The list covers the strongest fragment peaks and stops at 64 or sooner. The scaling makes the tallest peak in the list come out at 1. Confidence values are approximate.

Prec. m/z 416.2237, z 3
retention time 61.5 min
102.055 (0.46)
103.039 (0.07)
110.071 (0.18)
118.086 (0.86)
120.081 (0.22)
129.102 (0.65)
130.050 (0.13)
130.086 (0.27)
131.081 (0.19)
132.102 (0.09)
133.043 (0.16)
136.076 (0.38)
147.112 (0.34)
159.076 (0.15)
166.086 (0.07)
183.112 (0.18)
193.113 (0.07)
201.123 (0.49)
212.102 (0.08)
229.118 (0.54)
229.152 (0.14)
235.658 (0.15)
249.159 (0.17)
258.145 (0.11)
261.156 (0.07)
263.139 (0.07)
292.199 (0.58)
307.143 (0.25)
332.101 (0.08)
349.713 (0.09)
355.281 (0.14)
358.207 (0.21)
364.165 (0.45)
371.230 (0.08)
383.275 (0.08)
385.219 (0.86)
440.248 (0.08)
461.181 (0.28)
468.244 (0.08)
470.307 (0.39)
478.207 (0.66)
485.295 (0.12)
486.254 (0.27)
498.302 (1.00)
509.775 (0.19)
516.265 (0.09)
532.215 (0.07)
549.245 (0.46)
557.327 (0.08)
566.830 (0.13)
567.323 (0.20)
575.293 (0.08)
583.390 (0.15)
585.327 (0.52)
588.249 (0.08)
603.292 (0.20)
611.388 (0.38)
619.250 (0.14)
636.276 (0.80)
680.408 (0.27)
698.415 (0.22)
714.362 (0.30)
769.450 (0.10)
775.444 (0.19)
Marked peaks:
| m/z | ion |
|---|---|
| 147.112 | y1 |
| 307.143 | y2 |
| 364.165 | y3 |
| 478.207 | y4 |
| 549.245 | y5 |
| 636.276 | y6 |
| 509.775 | y9++ |
| 229.118 | b2 |
| 385.219 | b3 |
| 193.113 | b3++ |
| 498.302 | b4 |
| 611.388 | b5 |
| 698.415 | b6 |
| 349.713 | b6++ |
| 769.450 | b7 |
| 129.102 | y1-H2O |
| 130.086 | y1-NH3 |
| 461.181 | y4-NH3 |
| 532.215 | y5-NH3 |
| 619.250 | y6-NH3 |
| 680.408 | b6-H2O |
| 201.123 | a2 |
| 470.307 | a4 |
| 583.390 | a5 |
| 131.081 | internal SA-CO |
| 159.076 | internal SA |
| 332.101 | internal NGC(cam) |
| 383.275 | internal LRI |
| 133.043 | immonium C(cam) |
Ranked matches:
1. DLRIISANGC(cam)K, probability 99%
Modifications: carbamidomethylation on C10; Elemental formula: C51H91N17O17S; Monoisotopic mass: 1245.6500 Da; Error: -0.5 ppm; Matched intensity: 59%; Species: Homo sapiens; Measured neutral mass: 1245.649 Da; Peptide ends: one end was not made by the enzyme

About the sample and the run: Sample: Homo sapiens. Conditions of this sample: material: brain; extract: sarkosyl-insoluble fraction; method: label-free LC-MS/MS, Q Exactive Plus. The proteins underwent trypsin digestion. Acquired with HCD fragmentation.